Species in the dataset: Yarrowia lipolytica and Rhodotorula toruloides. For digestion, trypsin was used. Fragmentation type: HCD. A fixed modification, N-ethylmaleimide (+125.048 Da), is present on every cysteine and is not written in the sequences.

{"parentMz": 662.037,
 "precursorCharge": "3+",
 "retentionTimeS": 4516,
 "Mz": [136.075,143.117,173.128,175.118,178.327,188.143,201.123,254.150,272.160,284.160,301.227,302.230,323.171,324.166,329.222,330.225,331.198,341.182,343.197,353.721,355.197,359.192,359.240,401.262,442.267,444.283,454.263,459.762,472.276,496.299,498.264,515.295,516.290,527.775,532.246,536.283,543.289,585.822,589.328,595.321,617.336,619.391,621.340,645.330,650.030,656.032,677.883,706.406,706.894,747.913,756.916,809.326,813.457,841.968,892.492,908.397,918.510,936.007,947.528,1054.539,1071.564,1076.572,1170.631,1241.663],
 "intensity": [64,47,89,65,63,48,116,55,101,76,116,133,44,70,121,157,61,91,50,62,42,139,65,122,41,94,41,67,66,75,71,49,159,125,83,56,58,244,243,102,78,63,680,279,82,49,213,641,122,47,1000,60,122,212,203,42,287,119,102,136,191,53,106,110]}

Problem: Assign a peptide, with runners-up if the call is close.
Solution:
1) LSTGITGLAVH[+15.9949]PDPLHALR, probability 0.90

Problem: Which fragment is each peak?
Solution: {"y1": 175.118, "y3": 359.240, "y4": 496.299, "y6^2+": 353.721, "y8": 918.510, "y8^2+": 459.762, "y9": 1071.564, "y9^2+": 536.283, "y10": 1170.631, "y10^2+": 585.822, "y11": 1241.663, "y11^2+": 621.340, "y12^2+": 677.883, "y14^2+": 756.916, "y15^2+": 813.457, "y16^2+": 841.968, "y17^2+": 892.492, "y18^2+": 936.007, "b2": 201.123, "b4": 359.192, "b5": 472.276, "y9-17": 1054.539, "y9-17^2+": 527.775, "y14-18^2+": 747.913, "b3-18": 284.160, "b4-18": 341.182, "b5-18": 454.263, "a2": 173.128, "a4": 331.198, "a5": 444.283, "parent-18^3+": 656.032, "internal-TGI-18": 254.150, "internal-TGI": 272.160, "internal-AVH[+15.9949]": 324.166, "internal-TGLA": 343.197}

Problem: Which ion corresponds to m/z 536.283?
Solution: The signal at m/z 536.283 is annotated y9^2+: the last 9 residues (HPDPLHALR), charge 2+.

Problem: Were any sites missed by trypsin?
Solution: None were missed.

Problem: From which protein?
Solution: NADH dehydrogenase (Ubiquinone) 1 alpha subcomplex 5 (Rt10032_c01g0039, A0A511K6P8, Rhodotorula toruloides), residues 26 to 44 (not unique: other genes encoding it, 2).

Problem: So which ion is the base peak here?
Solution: The signal at m/z 756.916 is annotated y14^2+: the last 14 residues (TGLAVHPDPLHALR), charge 2+.